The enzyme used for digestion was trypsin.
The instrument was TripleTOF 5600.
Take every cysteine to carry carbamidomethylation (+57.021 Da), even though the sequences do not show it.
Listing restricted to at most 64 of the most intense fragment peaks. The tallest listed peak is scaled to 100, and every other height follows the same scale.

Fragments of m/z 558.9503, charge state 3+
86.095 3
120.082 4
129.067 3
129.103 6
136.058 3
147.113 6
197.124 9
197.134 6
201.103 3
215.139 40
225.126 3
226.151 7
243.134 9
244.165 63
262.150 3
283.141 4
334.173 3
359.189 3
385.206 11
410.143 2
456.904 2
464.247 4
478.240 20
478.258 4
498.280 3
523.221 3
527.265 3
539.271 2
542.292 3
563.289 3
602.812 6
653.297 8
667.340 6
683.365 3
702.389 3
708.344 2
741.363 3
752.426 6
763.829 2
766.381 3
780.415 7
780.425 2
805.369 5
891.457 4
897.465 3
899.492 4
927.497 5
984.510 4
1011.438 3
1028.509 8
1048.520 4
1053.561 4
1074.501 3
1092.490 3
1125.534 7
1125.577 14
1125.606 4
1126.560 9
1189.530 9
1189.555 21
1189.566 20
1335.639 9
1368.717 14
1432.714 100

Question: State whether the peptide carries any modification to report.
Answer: Modified: yes (oxidation on M11).

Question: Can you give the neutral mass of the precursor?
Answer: It is 1673.829 Da, since (m/z − 1.00728) × 3 gives that value.

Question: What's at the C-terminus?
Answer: Lysine [K].

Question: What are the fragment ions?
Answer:
- y1+, 147.113
- y2+, 244.165
- y3+, 359.189
- y5+, 653.297
- y6+, 766.381
- y9+, 1048.520
- y10++, 602.812
- y11+, 1335.639
- y12+, 1432.714
- y12+++, 478.240
- b2+, 243.134
- y1-H2O+, 129.103
- y9-CH4SO+, 984.510
- y12-CH4SO+, 1368.717
- y12-NH3++, 708.344
- b2-H2O+, 225.126
- b8-H2O+, 891.457
- a2+, 215.139
- internal-PGQ, 283.141
- internal-LFM[Oxidation]D, 523.221
- imm. L/I, 86.095
- imm. F, 120.082

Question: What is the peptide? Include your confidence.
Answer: EIPMRPGQLFM[Oxidation]DPK
Conf.: almost certain